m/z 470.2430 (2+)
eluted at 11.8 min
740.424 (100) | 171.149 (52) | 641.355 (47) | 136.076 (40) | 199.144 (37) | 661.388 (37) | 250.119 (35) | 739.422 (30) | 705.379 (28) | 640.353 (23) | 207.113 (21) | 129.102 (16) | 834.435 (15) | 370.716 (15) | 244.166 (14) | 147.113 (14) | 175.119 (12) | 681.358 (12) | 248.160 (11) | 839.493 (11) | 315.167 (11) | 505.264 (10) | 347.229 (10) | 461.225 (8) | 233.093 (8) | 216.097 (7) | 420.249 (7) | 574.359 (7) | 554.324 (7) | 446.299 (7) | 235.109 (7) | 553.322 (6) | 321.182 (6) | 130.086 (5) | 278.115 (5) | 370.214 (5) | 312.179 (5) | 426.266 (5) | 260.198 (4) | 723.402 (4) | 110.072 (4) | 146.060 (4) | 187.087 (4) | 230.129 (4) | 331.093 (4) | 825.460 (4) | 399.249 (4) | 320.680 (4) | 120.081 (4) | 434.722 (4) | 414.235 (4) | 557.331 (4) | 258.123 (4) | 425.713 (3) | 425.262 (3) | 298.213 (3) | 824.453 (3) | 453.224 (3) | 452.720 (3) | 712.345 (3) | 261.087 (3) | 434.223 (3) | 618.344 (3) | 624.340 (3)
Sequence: AYSISSSPK (0.99)
Mods: none
Molecular formula: C41H66N10O15
Explained intensity: 21%
Backbone bonds with an ion: 6 of 8
Source protein: Nitric oxide dioxygenase (Celly_1376, F0RHT9)
Taxon: Cellulophaga lytica
Stretches of unproven order: none
Peak identities:
740.424 (100) (?) | 171.149 (52) (?) | 641.355 (47) (?) | 136.076 (40) (imm Y) | 199.144 (37) (?) | 661.388 (37) (?) | 250.119 (35) (?) | 739.422 (30) (?) | 705.379 (28) (y7) | 640.353 (23) (?) | 207.113 (21) (a2) | 129.102 (16) (y1-H2O) | 834.435 (15) (?) | 370.716 (15) (?) | 244.166 (14) (y2) | 147.113 (14) (y1) | 175.119 (12) (?) | 681.358 (12) (?) | 248.160 (11) (?) | 839.493 (11) (?) | 315.167 (11) (?) | 505.264 (10) (y5) | 347.229 (10) (?) | 461.225 (8) (?) | 233.093 (8) (?) | 216.097 (7) (?) | 420.249 (7) (?) | 574.359 (7) (?) | 554.324 (7) (?) | 446.299 (7) (?) | 235.109 (7) (b2) | 553.322 (6) (?) | 321.182 (6) (?) | 130.086 (5) (y1-NH3) | 278.115 (5) (?) | 370.214 (5) (?) | 312.179 (5) (?) | 426.266 (5) (?) | 260.198 (4) (?) | 723.402 (4) (?) | 110.072 (4) (?) | 146.060 (4) (?) | 187.087 (4) (?) | 230.129 (4) (?) | 331.093 (4) (?) | 825.460 (4) (?) | 399.249 (4) (?) | 320.680 (4) (?) | 120.081 (4) (?) | 434.722 (4) (y8²⁺) | 414.235 (4) (?) | 557.331 (4) (?) | 258.123 (4) (?) | 425.713 (3) (y8-H2O²⁺) | 425.262 (3) (?) | 298.213 (3) (?) | 824.453 (3) (?) | 453.224 (3) (?) | 452.720 (3) (?) | 712.345 (3) (?) | 261.087 (3) (?) | 434.223 (3) (?) | 618.344 (3) (y6) | 624.340 (3) (?)
Another precursor seems to contribute: VVVSQLHR (2+), giving y1 175.119, b2 199.144, b3 298.213, y2 312.179, y3 425.262, y4 553.322, y5 640.353, y6 739.422

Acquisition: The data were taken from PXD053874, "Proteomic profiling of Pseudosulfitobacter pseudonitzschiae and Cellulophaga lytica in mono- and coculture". Species in the dataset: Cellulophaga lytica and Pseudosulfitobacter pseudonitzschiae. The sample: material: cells from agar colonies; medium: RMAR agar (1.2% agar). The digest was prepared with trypsin. Precursors were fragmented using HCD; instrument: Orbitrap Exploris 480.